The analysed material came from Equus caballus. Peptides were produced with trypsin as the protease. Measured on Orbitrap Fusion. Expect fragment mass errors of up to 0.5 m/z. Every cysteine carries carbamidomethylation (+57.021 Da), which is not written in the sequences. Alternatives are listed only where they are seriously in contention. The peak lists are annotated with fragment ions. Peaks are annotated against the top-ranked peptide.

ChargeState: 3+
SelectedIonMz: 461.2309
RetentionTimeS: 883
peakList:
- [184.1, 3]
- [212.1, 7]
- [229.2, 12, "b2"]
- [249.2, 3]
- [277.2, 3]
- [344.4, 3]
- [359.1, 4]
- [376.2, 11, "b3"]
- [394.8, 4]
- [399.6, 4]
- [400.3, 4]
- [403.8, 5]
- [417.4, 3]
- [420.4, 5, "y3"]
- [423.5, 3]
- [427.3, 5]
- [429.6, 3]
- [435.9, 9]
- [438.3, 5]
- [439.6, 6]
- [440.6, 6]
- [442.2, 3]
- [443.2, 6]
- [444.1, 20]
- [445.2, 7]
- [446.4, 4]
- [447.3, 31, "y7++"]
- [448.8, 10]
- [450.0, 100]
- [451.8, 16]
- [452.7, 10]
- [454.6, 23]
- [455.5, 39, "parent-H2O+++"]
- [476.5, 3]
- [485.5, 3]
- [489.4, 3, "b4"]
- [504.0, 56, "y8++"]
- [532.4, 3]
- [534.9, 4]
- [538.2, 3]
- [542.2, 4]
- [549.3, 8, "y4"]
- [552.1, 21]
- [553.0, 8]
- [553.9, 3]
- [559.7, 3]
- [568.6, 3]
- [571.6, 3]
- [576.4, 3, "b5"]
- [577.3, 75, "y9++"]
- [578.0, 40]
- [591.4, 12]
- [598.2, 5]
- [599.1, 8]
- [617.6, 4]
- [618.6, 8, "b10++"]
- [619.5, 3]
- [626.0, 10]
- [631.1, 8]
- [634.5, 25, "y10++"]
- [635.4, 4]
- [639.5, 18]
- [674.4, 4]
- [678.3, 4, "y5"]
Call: NNFISKEECLK, near certain
PTMs: only the fixed ones; Formula: C59H96N16O20S; Calculated mass: 1380.6708 Da; Precursor error: +0.1 ppm; Share of listed intensity explained: 38%; From protein: BPTI/Kunitz inhibitor domain-containing protein (F6VMN7); Neutral mass: 1380.671 Da